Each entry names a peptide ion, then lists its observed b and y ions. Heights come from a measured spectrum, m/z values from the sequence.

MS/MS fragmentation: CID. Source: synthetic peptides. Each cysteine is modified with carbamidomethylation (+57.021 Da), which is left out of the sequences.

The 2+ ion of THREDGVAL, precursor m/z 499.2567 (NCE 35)
203.1390:8% "y2"
239.1139:3% "b2"
348.6566:1% "b6 2+"
398.1908:36% "b7 2+"
433.7094:100% "b8 2+"
448.7329:4% "y8 2+"
639.2845:4% "b5"
696.3060:2% "b6"
759.3995:6% "y7"
795.3744:22% "b7"
866.4115:4% "b8"

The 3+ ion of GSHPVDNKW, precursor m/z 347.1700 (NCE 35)
145.0608:7% "b2"
205.0972:14% "y1"
224.1212:3% "y3 2+"
239.6241:10% "b5 2+"
281.6346:17% "y4 2+"
282.1197:14% "b3"
297.1375:34% "b6 2+"
331.1689:10% "y5 2+"
333.1921:17% "y2"
379.6952:38% "y6 2+"
418.2065:10% "b8 2+"
447.2350:52% "y3"
448.2247:100% "y7 2+"
478.2408:17% "b5"
491.7407:93% "y8 2+"
562.2620:52% "y4"
593.2678:3% "b6"

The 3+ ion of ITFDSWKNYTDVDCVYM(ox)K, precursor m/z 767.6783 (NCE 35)
229.1094:1% "y3 2+"
278.6436:1% "y4 2+"
294.1482:4% "y2"
358.6589:2% "y5 2+"
362.2074:1% "b3"
416.1724:3% "y6 2+"
457.2115:18% "y3"
465.7066:3% "y7 2+"
477.2344:4% "b4"
523.2201:6% "y8 2+"
556.2800:11% "y4"
564.2664:14% "b5"
573.7439:4% "y9 2+"
578.2771:8% "b9 2+"
628.8010:10% "b10 2+"
655.2756:7% "y10 2+"
686.3144:45% "b11 2+"
712.2971:4% "y11 2+"
716.3106:20% "y5"
735.8486:67% "b12 2+"
750.3457:43% "b6"
776.3445:3% "y12 2+"
793.3621:14% "b13 2+"
831.3375:57% "y6"
869.3842:10% "y13 2+"
873.3774:8% "b14 2+"
878.4407:9% "b7"
912.9002:18% "y14 2+"
922.9116:12% "b15 2+"
930.4059:17% "y7"
970.4137:18% "y15 2+"
992.4836:5% "b8"
1004.4433:12% "b16 2+"
1043.9479:100% "y16 2+"
1045.4329:55% "y8"
1077.9609:26% "b17 2+"
1094.4717:16% "y17 2+"
1146.4806:11% "y9"
1155.5470:7% "b9"
1256.5946:4% "b10"
1371.6216:6% "b11"
1470.6899:2% "b12"

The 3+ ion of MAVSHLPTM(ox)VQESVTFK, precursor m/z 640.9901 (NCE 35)
203.0849:7% "b2"
294.1812:5% "y2"
302.1533:4% "b3"
355.6896:2% "y6 2+"
389.1853:3% "b4"
395.2289:13% "y3"
419.2180:10% "b8 2+"
469.2531:8% "y8 2+"
492.7357:30% "b9 2+"
494.2973:8% "y4"
526.2442:9% "b5"
542.7708:38% "y9 2+"
581.3293:22% "y5"
593.2946:8% "y10 2+"
606.2992:34% "b11 2+"
670.8205:11% "b12 2+"
698.3630:9% "y12 2+"
710.3719:47% "y6"
714.3365:7% "b13 2+"
736.3810:3% "b7"
763.8707:5% "b14 2+"
766.8925:4% "y13 2+"
810.4085:25% "y14 2+"
814.3945:10% "b15 2+"
837.4287:7% "b8"
838.4305:37% "y7"
859.9427:100% "y15 2+"
887.9288:12% "b16 2+"
895.4613:62% "y16 2+"
937.4989:18% "y8"
984.4641:12% "b9"
1083.5326:5% "b10"
1084.5343:5% "y9"
1185.5820:2% "y10"
1282.6348:2% "y11"

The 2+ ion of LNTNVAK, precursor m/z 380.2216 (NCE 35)
147.1128:10% "y1"
218.1499:8% "y2"
228.1343:52% "b2"
266.6581:10% "y5 2+"
317.2183:5% "y3"
323.6796:8% "y6 2+"
329.1819:10% "b3"
431.2613:10% "y4"
443.2249:5% "b4"
532.3090:100% "y5"
542.2933:5% "b5"
613.3304:5% "b6"
646.3519:30% "y6"

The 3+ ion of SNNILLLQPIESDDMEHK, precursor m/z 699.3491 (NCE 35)
202.0822:2% "b2"
316.1252:5% "b3"
429.2092:12% "b4"
542.2933:5% "b5"
600.7637:7% "y10 2+"
655.3774:6% "b6"
659.2817:1% "y5"
664.7930:14% "y11 2+"
721.3350:22% "y12 2+"
768.4614:3% "b7"
774.3087:3% "y6"
777.8771:30% "y13 2+"
834.4191:100% "y14 2+"
890.9611:15% "y15 2+"
896.5200:2% "b8"
947.9826:18% "y16 2+"
1200.5201:2% "y10"

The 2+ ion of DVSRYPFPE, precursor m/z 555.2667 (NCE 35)
215.1026:4% "b2"
245.1132:52% "y2"
392.1816:3% "y3"
433.2138:2% "b7 2+"
448.2191:5% "y7 2+"
458.2358:6% "b4"
481.7402:23% "b8 2+"
489.2344:8% "y4"
497.7533:2% "y8 2+"
621.2991:11% "b5"
652.2977:6% "y5"
718.3519:2% "b6"
808.3988:3% "y6"
865.4203:100% "b7"
895.4308:27% "y7"
962.4730:3% "b8"

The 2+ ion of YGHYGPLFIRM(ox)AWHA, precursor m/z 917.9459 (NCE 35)
358.1510:8% "b3"
394.6899:2% "b7 2+"
413.1932:5% "y3"
450.7291:1% "y7 2+"
468.2242:2% "b8 2+"
484.2303:3% "y4"
521.2143:9% "b4"
578.2358:9% "b5"
602.8167:3% "b10 2+"
629.3317:3% "y10 2+"
631.2657:3% "y5"
657.8424:7% "y11 2+"
675.2885:8% "b6"
676.3344:2% "b11 2+"
711.8530:7% "b12 2+"
739.3741:15% "y12 2+"
787.3668:12% "y6"
788.3726:11% "b7"
804.8926:19% "b13 2+"
807.9036:30% "y13 2+"
836.4143:10% "y14 2+"
873.4221:100% "b14 2+"
900.4509:71% "y7"
935.4410:6% "b8"
1047.5193:6% "y8"
1048.5250:12% "b9"
1160.6034:3% "y9"
1204.6262:4% "b10"
1257.6561:11% "y10"
1314.6776:20% "y11"
1422.6987:5% "b12"
1477.7408:6% "y12"
1608.7781:15% "b13"